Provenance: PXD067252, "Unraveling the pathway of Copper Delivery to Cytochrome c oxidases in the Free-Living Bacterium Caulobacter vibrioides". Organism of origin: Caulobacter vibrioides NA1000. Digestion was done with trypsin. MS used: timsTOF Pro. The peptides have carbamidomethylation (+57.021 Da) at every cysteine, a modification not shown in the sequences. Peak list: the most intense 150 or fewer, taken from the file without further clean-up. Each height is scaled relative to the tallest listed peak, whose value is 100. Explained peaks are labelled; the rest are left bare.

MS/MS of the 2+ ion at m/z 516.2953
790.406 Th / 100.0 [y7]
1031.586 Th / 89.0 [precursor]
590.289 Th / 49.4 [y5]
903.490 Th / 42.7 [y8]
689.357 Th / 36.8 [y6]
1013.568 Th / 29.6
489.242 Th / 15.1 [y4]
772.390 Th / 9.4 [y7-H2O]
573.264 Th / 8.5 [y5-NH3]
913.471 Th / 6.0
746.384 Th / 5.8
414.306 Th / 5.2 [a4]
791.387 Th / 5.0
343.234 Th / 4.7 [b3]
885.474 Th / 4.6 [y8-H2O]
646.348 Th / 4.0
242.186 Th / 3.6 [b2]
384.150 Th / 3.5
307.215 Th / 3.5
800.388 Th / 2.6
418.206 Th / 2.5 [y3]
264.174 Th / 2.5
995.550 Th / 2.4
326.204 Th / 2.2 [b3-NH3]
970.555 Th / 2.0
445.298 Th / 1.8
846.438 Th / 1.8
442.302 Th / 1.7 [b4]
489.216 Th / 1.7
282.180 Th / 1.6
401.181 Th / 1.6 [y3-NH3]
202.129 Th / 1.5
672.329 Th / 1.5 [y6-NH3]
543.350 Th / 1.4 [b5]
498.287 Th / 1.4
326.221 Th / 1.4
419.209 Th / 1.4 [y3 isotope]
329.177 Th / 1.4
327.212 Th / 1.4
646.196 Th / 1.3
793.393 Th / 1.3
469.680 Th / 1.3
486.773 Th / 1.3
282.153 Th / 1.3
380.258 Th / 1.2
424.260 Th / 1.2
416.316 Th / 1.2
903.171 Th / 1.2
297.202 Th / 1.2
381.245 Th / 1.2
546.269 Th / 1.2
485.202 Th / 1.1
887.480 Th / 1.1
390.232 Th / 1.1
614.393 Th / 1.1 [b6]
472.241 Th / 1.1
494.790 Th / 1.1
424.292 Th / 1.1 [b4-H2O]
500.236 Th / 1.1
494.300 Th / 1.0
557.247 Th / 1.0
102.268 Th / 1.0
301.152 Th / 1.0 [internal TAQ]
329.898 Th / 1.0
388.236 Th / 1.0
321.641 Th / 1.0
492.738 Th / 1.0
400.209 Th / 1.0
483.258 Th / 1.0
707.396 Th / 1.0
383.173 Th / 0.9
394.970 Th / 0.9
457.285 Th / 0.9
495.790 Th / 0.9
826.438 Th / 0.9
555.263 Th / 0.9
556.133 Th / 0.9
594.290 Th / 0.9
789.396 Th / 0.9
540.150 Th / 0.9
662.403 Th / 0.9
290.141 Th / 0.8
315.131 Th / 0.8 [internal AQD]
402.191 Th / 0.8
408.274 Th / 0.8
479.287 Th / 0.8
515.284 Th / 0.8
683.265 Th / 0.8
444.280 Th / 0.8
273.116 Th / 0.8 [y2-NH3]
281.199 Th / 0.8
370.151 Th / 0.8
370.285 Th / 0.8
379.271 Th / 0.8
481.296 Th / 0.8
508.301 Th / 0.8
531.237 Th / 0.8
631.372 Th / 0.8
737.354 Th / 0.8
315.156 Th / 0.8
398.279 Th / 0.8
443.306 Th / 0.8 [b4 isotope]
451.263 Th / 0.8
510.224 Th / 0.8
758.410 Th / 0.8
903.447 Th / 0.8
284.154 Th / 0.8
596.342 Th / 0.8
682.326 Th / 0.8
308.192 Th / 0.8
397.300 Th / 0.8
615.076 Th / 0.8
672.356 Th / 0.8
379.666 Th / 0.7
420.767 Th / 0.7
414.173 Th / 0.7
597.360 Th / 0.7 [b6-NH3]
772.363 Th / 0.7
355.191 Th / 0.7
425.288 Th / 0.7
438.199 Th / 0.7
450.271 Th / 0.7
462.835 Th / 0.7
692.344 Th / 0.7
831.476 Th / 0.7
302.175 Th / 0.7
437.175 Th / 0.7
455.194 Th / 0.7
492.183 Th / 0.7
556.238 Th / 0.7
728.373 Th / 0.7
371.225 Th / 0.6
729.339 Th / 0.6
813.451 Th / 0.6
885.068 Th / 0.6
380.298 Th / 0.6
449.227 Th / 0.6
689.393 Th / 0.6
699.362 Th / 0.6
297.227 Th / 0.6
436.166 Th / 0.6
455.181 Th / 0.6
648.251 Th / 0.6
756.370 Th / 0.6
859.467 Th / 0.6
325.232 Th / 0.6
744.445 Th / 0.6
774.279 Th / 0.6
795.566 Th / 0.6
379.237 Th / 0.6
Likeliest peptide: KLTVTAQDR (near certain, 99%)
Formula: C43H78N14O15 | Theoretical neutral mass: 1030.5771 Da | Error: -1.0 ppm | Share of listed intensity explained: 70% | Backbone bonds with an ion: 6 of 8 | Source protein: Multidrug/protein/lipid ABC transporter family, ATP-binding and permease protein (CCNA_03383, A0A0H3CD50) | Residues: 220-228 | Protein's organism: Caulobacter vibrioides | Precursor neutral mass: 1030.576 Da